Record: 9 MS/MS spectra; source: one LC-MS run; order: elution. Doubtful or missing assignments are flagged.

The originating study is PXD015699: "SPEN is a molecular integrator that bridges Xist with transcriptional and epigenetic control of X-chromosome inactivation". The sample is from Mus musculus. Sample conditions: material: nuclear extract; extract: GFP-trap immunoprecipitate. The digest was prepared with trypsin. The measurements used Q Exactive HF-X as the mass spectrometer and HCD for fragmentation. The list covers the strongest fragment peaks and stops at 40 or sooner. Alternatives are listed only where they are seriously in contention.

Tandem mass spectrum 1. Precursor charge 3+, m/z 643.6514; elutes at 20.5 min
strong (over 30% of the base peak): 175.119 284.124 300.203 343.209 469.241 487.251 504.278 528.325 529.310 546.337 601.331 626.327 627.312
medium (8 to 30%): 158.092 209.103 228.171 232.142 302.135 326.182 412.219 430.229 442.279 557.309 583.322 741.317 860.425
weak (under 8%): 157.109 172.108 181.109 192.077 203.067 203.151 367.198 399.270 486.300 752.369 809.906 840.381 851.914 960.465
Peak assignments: no assignments
Call: unassigned

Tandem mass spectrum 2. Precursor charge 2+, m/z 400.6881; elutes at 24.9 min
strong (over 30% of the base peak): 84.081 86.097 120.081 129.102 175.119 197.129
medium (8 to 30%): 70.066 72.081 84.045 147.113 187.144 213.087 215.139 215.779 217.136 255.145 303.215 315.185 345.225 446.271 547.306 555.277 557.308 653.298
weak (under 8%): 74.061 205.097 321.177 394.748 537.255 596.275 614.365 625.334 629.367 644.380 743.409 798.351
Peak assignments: y1 +R = 175.119, y6 = 596.275, y7 +G = 653.298, b2 +FG = 205.097, F immonium = 120.081
Call: FGGSYGGR
Chance of being right: 50%
Runners-up: anything else (prob. 50%)

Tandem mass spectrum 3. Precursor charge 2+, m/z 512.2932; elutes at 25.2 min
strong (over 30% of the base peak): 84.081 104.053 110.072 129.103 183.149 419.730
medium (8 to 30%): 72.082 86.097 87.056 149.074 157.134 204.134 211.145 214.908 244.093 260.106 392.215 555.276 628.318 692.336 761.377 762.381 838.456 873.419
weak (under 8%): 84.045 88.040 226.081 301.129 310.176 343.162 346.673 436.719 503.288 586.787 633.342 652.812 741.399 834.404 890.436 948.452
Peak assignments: no assignments
Call: no reliable match

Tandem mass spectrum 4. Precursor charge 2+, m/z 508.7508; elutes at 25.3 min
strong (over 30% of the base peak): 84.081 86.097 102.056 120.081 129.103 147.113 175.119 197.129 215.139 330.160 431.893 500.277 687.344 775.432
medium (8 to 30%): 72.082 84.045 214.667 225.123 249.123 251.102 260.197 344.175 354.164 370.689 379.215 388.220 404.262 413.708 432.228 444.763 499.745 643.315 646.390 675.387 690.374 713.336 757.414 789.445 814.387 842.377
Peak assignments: y1 +R = 175.119, y7 = 687.344, y7^2 = 344.175, b2 +[Acetyl]-MR = 330.160, b7 = 713.336, b8 +E = 842.377, y8-NH3^2 = 413.708, a8 = 814.387, precursor-H2O^2 = 499.745, E-H2O immonium = 84.045, E immonium = 102.056
Call: [Acetyl]-MRPGTGAER
Chance of being right: 60%
Runners-up: anything else (prob. 40%)

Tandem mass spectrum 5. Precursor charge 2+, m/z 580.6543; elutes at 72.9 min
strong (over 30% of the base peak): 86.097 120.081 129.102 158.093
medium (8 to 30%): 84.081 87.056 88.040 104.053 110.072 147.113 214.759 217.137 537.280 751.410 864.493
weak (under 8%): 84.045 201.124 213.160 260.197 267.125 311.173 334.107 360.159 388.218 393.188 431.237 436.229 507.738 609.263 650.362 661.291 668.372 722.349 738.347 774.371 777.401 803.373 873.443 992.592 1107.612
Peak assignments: no assignments
Call: no peptide assigned

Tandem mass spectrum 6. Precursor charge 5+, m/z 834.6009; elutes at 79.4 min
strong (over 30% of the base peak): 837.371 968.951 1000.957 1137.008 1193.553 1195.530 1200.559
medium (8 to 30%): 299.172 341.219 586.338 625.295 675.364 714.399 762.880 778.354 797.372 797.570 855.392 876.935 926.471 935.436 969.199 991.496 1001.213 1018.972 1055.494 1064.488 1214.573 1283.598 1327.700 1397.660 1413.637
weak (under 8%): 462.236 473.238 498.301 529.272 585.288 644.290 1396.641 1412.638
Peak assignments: no assignments
Call: no peptide assigned

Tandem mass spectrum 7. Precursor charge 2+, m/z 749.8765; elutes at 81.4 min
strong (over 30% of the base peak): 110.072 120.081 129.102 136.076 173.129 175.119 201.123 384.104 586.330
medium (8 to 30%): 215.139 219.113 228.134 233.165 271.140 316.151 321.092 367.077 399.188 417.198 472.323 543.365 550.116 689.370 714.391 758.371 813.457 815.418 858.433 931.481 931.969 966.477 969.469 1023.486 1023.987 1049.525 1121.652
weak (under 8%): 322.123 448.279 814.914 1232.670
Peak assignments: y8 = 969.469, b3 +DSL = 316.151, b4 +T = 417.198, b9 = 1049.525, y1-H2O = 129.102, b4-H2O = 399.188, F immonium = 120.081
Call: DSLTLPFQFSSEK
Chance of being right: 60%
Runners-up: anything else (prob. 40%)

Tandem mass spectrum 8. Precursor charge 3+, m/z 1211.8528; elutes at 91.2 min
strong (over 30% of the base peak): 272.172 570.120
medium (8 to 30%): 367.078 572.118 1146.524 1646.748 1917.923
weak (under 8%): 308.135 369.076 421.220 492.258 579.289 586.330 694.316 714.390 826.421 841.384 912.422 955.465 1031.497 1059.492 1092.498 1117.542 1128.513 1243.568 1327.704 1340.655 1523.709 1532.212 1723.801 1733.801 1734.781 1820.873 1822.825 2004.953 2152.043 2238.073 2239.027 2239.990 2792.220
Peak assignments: no assignments
Call: no peptide assigned

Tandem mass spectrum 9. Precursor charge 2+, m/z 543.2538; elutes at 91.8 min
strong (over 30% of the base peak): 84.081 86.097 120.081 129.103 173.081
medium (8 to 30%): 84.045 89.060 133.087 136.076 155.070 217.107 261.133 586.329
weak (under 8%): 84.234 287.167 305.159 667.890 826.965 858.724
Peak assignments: no assignments
Call: not identified